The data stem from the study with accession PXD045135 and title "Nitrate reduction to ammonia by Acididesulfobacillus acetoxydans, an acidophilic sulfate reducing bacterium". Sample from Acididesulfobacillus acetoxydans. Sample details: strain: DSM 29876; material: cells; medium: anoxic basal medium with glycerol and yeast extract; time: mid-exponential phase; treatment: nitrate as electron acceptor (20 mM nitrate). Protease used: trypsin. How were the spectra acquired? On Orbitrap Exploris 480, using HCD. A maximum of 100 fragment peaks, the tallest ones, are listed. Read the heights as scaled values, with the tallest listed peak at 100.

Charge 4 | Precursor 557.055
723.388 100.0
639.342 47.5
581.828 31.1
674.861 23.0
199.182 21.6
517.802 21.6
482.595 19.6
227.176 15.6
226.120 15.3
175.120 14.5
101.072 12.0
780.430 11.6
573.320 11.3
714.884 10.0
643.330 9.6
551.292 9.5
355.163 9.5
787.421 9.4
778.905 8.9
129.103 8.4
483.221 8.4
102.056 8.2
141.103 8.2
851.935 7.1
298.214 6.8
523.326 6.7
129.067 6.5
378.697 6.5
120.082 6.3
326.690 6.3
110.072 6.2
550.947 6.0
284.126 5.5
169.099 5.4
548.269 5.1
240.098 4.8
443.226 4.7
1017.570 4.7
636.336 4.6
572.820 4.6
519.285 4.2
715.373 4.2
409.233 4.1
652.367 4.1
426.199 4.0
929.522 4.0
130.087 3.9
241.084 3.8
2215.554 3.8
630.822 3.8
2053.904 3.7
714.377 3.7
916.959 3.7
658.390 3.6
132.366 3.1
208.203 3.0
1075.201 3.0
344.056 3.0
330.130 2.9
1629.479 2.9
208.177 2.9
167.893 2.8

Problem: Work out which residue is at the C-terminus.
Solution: Arginine [R].

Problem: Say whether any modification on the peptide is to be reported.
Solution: No reportable modification.

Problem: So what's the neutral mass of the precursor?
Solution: Evaluating 4 × (m/z − 1.00728) gives 2224.191 Da.

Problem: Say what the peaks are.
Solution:
y1 +R: 175.120
y3 +PH: 409.233
y9++: 517.802
y10++ +Q: 581.828
y11++ +D: 639.342
y12++ +A: 674.861
y13++ +P: 723.388
y13+++: 482.595
y14++ +Q: 787.421
y15++ +E: 851.935
y17+++ +PQ: 643.330
b2 +II: 227.176
b3 +A: 298.214
b5 +PQ: 523.326
b6 +E: 652.367
b7 +Q: 780.430
y9-NH3: 1017.570
y10-H2O++: 572.820
y10-NH3++: 573.320
y13-H2O++: 714.377
y14-NH3++: 778.905
a2: 199.182
int. AP-CO: 141.103
int. AP: 169.099
int. PQ: 226.120
int. PAD: 284.126
int. PQE: 355.163
int. APQE: 426.199
int. PQEQ: 483.221
Imm-Q: 101.072
Imm-E: 102.056
Imm-H: 110.072

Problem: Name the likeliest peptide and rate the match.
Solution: IIAPQEQPADQGGEILRPHR (prob. 0.99)